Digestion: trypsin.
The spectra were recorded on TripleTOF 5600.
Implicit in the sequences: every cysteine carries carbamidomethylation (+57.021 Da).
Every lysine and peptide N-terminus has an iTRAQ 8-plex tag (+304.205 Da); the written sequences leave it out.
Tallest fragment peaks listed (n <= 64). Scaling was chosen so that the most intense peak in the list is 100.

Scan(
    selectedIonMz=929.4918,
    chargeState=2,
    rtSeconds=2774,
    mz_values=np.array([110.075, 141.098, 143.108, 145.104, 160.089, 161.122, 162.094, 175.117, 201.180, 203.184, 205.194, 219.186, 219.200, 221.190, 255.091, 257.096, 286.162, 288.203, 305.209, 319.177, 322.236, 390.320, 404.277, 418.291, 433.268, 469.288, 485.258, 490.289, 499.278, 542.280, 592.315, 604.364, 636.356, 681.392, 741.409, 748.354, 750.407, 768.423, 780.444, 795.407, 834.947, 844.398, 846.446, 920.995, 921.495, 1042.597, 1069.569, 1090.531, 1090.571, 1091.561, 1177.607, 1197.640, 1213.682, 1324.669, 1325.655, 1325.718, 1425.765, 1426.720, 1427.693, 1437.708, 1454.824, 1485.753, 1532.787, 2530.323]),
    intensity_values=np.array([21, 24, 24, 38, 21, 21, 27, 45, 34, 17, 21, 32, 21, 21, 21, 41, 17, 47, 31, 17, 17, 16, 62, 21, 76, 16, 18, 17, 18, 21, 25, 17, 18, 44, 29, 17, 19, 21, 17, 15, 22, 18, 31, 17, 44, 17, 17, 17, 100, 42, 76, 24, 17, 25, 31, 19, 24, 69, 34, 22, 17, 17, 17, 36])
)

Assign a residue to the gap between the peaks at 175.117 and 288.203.
Here the gap is 113.086, a match for leucine or isoleucine (L/I) with its residue mass of 113.084.

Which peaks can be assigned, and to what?
y1	175.117
y2	288.203
b1	433.268
b3	681.392
b4-H2O	750.407
b4	768.423
y7	846.446
precursor-NH3 2+	920.995
b7	1069.569
y9	1090.571
y10	1177.607
b8	1197.640
y11	1324.669

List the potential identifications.
QTFSPFGQIMEIR
Confidence: 99%
Other possibilities: n/a